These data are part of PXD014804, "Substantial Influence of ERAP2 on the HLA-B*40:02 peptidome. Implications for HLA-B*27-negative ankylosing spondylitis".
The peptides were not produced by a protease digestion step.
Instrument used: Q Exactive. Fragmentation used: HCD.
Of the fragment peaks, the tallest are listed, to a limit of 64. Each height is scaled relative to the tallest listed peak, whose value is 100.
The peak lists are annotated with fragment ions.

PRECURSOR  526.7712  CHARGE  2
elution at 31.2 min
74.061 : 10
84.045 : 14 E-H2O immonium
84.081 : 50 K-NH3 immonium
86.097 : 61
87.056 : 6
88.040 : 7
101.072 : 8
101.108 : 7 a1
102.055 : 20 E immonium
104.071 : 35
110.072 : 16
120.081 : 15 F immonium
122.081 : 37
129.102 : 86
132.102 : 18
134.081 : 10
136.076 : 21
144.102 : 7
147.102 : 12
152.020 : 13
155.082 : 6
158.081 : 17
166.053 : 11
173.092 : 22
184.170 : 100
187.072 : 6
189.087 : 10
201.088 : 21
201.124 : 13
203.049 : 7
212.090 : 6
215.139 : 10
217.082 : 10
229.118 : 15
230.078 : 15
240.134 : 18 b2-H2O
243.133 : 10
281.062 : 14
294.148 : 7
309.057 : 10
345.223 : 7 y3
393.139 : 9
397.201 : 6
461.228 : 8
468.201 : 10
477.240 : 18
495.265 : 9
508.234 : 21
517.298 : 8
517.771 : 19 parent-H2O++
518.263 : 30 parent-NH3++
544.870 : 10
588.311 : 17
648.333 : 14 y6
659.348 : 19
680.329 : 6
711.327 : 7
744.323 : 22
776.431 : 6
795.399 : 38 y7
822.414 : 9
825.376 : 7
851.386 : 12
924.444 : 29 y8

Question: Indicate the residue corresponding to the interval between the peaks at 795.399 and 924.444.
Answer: The gap equals 129.045 and corresponds to glutamate (E), which has a residue mass of 129.043.

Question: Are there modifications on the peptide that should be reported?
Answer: No modification to report.

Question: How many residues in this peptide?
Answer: Residue count: 9.

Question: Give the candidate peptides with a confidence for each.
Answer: {"KEFSSEARV": "very high"}